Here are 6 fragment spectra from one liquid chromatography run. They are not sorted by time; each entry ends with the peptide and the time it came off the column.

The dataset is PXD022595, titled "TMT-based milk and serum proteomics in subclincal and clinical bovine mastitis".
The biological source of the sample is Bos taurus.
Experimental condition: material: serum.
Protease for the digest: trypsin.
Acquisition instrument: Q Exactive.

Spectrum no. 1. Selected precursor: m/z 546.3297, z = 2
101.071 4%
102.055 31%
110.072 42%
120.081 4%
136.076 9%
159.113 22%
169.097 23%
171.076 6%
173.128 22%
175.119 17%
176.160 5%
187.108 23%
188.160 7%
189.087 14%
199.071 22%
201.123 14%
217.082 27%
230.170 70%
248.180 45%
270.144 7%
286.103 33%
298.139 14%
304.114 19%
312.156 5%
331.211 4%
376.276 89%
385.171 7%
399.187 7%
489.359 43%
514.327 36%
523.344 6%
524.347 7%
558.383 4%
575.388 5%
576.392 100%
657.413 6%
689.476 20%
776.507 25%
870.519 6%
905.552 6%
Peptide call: VSESLSLK[TMT6plex], probability 0.99
Annotated peaks: y1 376.28; y2 489.36; y3 576.39; y4 689.48; y5 776.51; y6 905.55; b2 187.11; y3-H2O 558.38; b2-H2O 169.10; b3-H2O 298.14; b4-H2O 385.17; a2 159.11; internal-SL-CO 173.13; internal-SE-CO 189.09; internal-SE-H2O 199.07; internal-SL 201.12; internal-SE 217.08; internal-SES-H2O 286.10; internal-SES 304.11; Imm-E 102.06; whole tag 230.17
RT: 58.9 min

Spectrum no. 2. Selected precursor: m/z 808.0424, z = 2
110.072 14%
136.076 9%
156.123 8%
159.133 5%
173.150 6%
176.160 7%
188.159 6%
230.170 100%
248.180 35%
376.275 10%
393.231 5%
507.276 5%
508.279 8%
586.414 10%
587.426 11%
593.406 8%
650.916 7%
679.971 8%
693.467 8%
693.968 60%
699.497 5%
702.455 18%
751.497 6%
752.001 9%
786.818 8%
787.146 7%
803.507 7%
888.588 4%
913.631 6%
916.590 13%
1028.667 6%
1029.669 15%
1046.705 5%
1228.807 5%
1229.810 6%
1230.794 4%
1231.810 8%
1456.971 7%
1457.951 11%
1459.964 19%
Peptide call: [TMT6plex]-K[TMT6plex]DTIIK[TMT6plex]PL, probability 0.99
Annotated peaks: y3 586.41; y4 699.50; y6 913.63; y7 1028.67; b1 587.43; b2 702.46; b3 803.51; b4 916.59; b5 1029.67; b6²⁺ 693.97; a4 888.59; whole tag 230.17
RT: 69.2 min

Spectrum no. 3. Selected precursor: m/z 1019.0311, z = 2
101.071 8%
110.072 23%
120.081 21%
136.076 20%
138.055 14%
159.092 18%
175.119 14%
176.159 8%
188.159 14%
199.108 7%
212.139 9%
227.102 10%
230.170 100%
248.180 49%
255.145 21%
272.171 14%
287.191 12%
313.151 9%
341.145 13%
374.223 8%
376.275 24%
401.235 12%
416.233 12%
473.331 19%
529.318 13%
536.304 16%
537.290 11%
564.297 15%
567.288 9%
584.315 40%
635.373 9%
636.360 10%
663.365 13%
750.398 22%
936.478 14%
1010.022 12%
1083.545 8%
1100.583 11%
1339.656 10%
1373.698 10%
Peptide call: [TMT6plex]-NGYVSWYQLIPGSAPR, probability 0.90
Annotated peaks: y1 175.12; y2 272.17; y6 584.32; b2 401.24; b3 564.30; b4 663.37; b5 750.40; b6 936.48; y2-NH3 255.15; y6-NH3 567.29; a3 536.30; a4 635.37; internal-PGSA 313.15; Imm-Q 101.07; Imm-Y 136.08; Imm-W 159.09; whole tag 230.17
RT: 90.7 min

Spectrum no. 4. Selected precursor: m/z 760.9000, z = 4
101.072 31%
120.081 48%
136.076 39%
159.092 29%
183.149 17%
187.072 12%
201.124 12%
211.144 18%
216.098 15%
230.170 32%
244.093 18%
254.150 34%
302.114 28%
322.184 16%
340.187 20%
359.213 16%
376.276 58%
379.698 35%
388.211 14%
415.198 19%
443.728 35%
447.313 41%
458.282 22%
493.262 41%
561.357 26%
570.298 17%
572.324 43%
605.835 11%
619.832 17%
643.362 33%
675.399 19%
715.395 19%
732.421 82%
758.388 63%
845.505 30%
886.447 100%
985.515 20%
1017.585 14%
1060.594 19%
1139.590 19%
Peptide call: [TMT6plex]-EVNADQVATVIWDYFSQLGNNAK[TMT6plex], probability 0.99
Annotated peaks: y1 376.28; y2 447.31; y3 561.36; y4 675.40; y5 732.42; y6 845.51; y8 1060.59; b1 359.21; b2 458.28; b3 572.32; b4 643.36; b5 758.39; b6 886.45; b7 985.52; y5-NH3 715.40; b9-H2O 1139.59; internal-AD 187.07; internal-TV 201.12; internal-SQ 216.10; internal-DQ 244.09; internal-WD 302.11; internal-IWD 415.20; Imm-Q 101.07; Imm-F 120.08; Imm-Y 136.08; Imm-W 159.09; whole tag 230.17
RT: 128.1 min

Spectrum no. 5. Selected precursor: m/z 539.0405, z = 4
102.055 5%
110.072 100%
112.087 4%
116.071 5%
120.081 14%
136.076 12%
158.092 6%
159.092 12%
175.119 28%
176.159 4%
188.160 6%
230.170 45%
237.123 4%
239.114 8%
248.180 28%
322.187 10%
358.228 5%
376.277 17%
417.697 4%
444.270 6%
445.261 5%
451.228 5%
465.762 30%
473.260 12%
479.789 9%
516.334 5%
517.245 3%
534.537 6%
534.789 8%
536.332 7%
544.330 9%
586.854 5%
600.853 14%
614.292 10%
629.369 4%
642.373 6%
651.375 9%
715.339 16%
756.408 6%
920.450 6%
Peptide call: [TMT6plex]-QN[Deamidated]GK[TMT6plex]ALETHTYFER, probability 0.98
Annotated peaks: y1 175.12; y3 451.23; y4 614.29; y5 715.34; b1 358.23; b2 473.26; b4²⁺ 444.27; b5²⁺ 479.79; b6²⁺ 536.33; b7²⁺ 600.85; b8²⁺ 651.38; y1-NH3 158.09; y6-H2O²⁺ 417.70; b8-H2O²⁺ 642.37; a2 445.26; p-H2O⁴⁺ 534.54; internal-TH 239.11; Imm-E 102.06; Imm-H 110.07; Imm-R-NH3 112.09; Imm-F 120.08; Imm-Y 136.08; whole tag 230.17; p-H2O⁴⁺ 13C 534.79
RT: 59.6 min

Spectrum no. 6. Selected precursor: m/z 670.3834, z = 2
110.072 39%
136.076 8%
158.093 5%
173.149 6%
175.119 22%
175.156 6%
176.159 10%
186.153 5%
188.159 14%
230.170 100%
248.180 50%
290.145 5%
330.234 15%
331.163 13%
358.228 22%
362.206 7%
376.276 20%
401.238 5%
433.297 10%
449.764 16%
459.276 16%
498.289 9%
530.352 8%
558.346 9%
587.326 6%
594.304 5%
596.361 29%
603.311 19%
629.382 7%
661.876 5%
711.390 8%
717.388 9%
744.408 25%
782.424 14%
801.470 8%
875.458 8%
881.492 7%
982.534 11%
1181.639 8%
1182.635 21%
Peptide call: [TMT6plex]-QTVADYGK[TMT6plex], probability 0.99
Annotated peaks: y1 376.28; y2 433.30; y3 596.36; y4 711.39; y5 782.42; y6 881.49; y7 982.53; b1 358.23; b2 459.28; b3 558.35; b4 629.38; b5 744.41; a1 330.23; a3 530.35; p-NH3²⁺ 661.88; Imm-Y 136.08; whole tag 230.17
RT: 55.8 min